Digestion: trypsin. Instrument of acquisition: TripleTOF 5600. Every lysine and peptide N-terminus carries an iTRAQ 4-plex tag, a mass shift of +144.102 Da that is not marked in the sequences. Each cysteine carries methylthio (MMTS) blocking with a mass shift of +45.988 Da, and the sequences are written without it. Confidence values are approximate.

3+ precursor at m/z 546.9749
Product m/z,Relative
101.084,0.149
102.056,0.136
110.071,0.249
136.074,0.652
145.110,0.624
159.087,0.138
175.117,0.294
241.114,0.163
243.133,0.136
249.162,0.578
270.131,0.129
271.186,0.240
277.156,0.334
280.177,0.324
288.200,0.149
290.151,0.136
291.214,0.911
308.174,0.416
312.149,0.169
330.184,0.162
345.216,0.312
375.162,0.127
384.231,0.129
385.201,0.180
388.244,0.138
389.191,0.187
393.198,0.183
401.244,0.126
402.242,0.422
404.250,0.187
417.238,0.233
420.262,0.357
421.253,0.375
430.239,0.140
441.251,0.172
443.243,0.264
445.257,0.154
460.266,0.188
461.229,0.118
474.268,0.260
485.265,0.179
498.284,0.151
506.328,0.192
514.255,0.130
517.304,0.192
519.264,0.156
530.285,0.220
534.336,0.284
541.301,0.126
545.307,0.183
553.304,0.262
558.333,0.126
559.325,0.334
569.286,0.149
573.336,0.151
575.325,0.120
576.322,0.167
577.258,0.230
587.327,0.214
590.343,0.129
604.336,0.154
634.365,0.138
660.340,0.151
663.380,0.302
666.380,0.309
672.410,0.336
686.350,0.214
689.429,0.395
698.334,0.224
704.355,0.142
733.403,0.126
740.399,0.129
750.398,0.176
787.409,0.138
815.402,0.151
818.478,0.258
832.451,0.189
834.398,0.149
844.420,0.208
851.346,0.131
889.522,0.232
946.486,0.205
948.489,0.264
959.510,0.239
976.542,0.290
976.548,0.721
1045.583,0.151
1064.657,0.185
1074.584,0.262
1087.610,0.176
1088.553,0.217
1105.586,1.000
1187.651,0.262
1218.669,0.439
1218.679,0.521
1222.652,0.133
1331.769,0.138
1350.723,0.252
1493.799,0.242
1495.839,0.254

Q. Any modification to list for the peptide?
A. Modifications to report: none.

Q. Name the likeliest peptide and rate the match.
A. YLIESAELREK 0.99

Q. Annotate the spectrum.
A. y8 1105.59, y1 291.21, y7 976.55, Y immonium 136.07, intact tag 145.11, y9 1218.68, y2-H2O 402.24, b1 308.17, y4 689.43, b2 421.25, y2 420.26, y4-NH3 672.41, y3-NH3 559.33, a1 280.18, y10++ 666.38, b4 663.38, b3 534.34, y8++ 553.30, y5 818.48, y7-NH3 959.51, y6 889.52, y8-NH3 1088.55, b5 750.40, y6++ 445.26, b8-H2O 1045.58, y10 1331.77, E immonium 102.06, prec-NH3+++ 541.30

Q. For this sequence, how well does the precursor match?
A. The calculated value is m/z 546.9817, and the resulting error is -12.4 ppm.

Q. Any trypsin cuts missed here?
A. 1, namely after R9.

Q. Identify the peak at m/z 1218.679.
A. The m/z 1218.679 peak is y9, meaning the last 9 residues (IESAELREK), charge 1+.

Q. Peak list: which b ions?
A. b1, b2, b3, b4 and b5.